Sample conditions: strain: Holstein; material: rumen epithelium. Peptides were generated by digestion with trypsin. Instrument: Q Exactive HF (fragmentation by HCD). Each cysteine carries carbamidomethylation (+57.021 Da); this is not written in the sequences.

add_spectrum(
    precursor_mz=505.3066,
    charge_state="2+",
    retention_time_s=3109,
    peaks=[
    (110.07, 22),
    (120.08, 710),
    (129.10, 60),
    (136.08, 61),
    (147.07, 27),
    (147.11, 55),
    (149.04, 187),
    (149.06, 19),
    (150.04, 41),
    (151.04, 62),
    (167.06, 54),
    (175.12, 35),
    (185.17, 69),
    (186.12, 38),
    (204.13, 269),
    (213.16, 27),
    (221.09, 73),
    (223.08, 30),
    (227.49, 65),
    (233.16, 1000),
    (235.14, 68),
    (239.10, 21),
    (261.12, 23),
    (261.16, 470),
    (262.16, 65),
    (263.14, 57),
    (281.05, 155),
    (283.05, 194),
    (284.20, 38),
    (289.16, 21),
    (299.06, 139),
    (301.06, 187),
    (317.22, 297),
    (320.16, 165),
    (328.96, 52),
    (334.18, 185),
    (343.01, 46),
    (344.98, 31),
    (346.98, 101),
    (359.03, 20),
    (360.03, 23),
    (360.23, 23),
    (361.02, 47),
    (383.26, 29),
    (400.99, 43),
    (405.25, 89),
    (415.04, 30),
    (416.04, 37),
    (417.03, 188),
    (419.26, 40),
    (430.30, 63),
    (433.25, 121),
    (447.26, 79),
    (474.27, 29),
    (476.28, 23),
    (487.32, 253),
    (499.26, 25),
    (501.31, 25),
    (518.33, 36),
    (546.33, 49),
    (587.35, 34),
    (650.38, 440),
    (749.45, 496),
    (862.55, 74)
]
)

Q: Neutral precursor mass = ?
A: 1008.599 Da, the result of (m/z minus 1.00728) times 2.

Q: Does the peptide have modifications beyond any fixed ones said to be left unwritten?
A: No reportable modification.

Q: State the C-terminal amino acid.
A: Lysine, symbol K.

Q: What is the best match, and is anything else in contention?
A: FLVYGLLGK (0.99)

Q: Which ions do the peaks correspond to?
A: 120.08 imm F | 129.10 y1-H2O | 136.08 imm Y | 147.11 y1 | 185.17 int LV-CO | 186.12 y2-H2O | 204.13 y2 | 213.16 int LV | 233.16 a2 | 235.14 int VY-CO | 261.16 b2 | 263.14 int VY | 284.20 int GLL | 317.22 y3 | 320.16 int VYG | 334.18 int YGL | 360.23 b3 | 430.30 y4 | 433.25 int LVYG | 447.26 int YGLL | 487.32 y5 | 650.38 y6 | 749.45 y7 | 862.55 y8

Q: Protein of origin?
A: Tenascin XB (TNXB, A0AAA9RSG2), residues 2114 to 2122 (not unique: other genes encoding it, 1).

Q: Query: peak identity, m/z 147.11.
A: Identity of m/z 147.11: y1 - the last residue (K), charge 1+.

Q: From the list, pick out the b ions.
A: b2 and b3.

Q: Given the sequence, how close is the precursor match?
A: Calculated m/z: 505.3077; error: -2.1 ppm.